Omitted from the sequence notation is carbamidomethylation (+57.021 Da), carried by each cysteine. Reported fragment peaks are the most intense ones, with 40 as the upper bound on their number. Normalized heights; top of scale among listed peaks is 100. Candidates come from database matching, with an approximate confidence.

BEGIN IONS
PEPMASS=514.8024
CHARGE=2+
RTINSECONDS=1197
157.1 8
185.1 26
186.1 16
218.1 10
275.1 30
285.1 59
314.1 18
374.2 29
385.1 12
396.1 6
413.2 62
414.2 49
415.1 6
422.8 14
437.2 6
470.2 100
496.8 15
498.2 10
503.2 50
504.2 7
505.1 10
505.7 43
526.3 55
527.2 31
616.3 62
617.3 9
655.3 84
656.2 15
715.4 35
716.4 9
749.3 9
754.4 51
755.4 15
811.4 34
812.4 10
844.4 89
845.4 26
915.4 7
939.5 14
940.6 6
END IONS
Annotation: a2 = 157.1; b2 = 185.1; y2 = 218.1; y3 = 275.1; b3 = 314.1; y4 = 374.2; a4 = 385.1; b4-NH3 = 396.1; b4 = 413.2; y8(2+) = 422.8; b9(2+) = 470.2; a5 = 498.2; y5 = 503.2; y5 iso1 = 504.2; precursor-H2O(2+) = 505.7; b5 = 526.3; y6 = 616.3; y6 iso1 = 617.3; b6 = 655.3; b6 iso1 = 656.2; y7 = 715.4; y7 iso1 = 716.4; b7 = 754.4; b7 iso1 = 755.4; b8 = 811.4; b8 iso1 = 812.4; y8 = 844.4; y8 iso1 = 845.4; y9 = 915.4; b9 = 939.5; b9 iso1 = 940.6
Best candidate: LAEVLEVGKA
Conf.: confident
Next best: nothing close
Theoretical neutral mass: 1027.5914 Da; Mass error: -1.1 ppm; Bonds covered: 9 of 9; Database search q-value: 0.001; Observed mass: 1027.590 Da; Order not fixed by the main ion series: none

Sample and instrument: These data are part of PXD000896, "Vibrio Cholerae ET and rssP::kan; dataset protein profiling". Origin (species): Vibrio cholerae. Sample conditions: strain: N16961 (El Tor O1); material: culture supernatant; genotype: wild type; medium: LB broth; fraction: gel segment 10. The proteins were cleaved with trypsin. Run on LTQ Orbitrap Velos. Expect fragment mass errors of up to 0.5 m/z.